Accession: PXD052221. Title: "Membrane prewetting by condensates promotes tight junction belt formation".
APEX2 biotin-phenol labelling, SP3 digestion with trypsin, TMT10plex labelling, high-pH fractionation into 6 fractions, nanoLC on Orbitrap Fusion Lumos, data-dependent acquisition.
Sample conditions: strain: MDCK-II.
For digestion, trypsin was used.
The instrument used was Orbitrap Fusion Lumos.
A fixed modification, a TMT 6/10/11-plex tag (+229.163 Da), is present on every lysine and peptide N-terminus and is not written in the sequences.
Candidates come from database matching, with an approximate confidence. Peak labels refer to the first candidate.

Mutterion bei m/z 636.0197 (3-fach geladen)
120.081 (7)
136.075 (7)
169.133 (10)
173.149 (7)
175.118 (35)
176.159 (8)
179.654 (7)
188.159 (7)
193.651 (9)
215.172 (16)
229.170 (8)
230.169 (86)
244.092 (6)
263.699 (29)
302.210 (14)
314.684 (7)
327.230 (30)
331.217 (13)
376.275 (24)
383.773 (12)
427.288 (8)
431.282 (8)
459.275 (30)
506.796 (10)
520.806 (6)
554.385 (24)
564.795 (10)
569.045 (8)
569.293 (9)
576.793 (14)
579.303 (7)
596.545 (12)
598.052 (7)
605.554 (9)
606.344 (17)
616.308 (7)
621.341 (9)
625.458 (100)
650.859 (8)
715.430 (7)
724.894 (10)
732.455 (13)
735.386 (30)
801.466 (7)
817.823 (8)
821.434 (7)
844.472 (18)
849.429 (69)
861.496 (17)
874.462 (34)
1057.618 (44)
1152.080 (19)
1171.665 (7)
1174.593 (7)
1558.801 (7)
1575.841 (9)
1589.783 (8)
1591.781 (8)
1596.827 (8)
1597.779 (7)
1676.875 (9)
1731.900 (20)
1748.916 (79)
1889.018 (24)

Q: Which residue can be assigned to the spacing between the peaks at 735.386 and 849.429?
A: For a gap of 114.043, the match is asparagine (N), with residue mass 114.043.

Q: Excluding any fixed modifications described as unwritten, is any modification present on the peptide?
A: The answer is no.

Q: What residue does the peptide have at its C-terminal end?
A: Arginine, i.e. R.

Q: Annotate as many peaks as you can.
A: {"230.17": "cleaved tag", "849.43": "b(5)", "1057.62": "y(7)", "175.12": "y(1)", "459.28": "b(2)", "735.39": "b(4)", "844.47": "y(5)-NH3", "606.34": "b(3)", "861.50": "y(5)", "302.21": "y(3) 2+", "732.46": "y(4)", "331.22": "b(1)", "1575.84": "y(11)", "650.86": "y(9) 2+", "431.28": "a(2)", "1174.59": "b(8)", "1171.67": "y(8)", "120.08": "immonium F", "1558.80": "y(11)-NH3", "821.43": "a(5)", "715.43": "y(4)-NH3"}

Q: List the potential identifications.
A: TQFENPVEEAKR
Certainty: near certain

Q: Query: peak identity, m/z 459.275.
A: You are looking at b(2) at m/z 459.275, which corresponds to the first 2 residues (TQ), charge 1+.